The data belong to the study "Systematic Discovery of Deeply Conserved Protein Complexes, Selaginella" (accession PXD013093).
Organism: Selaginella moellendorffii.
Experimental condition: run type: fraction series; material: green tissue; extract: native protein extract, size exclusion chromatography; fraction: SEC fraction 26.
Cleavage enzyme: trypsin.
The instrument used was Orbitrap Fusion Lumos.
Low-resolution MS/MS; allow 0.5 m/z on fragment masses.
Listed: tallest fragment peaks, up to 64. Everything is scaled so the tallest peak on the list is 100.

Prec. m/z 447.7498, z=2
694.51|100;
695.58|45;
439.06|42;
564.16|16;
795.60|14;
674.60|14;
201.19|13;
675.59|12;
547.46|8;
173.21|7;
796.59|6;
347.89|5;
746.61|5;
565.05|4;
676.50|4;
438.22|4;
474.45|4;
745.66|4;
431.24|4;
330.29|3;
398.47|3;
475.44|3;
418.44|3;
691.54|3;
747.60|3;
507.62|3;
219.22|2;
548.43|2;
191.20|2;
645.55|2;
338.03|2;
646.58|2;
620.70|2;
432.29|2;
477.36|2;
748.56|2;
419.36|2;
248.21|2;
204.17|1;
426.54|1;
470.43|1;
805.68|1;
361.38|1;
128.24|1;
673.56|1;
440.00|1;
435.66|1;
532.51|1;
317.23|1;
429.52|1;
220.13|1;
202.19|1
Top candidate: VTFETLGK, probability 99%
Elemental formula: C41H67N9O13; Calculated mass: 893.4858 Da; Matched intensity: 69%; Backbone bonds with an ion: 5 of 7; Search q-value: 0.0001; Residues the ladder does not order: T5-L6, G7-K8
Identified fragments: a2 173.21; b2 201.19; b3-H2O 330.29; y6^2 347.89; y7^2 398.47; y4 418.44; parent-H2O^2 439.06; y5 547.46; y5 isotope 548.43; b6 691.54; y6 694.51; y6 isotope 695.58; y7 795.60; y7 isotope 796.59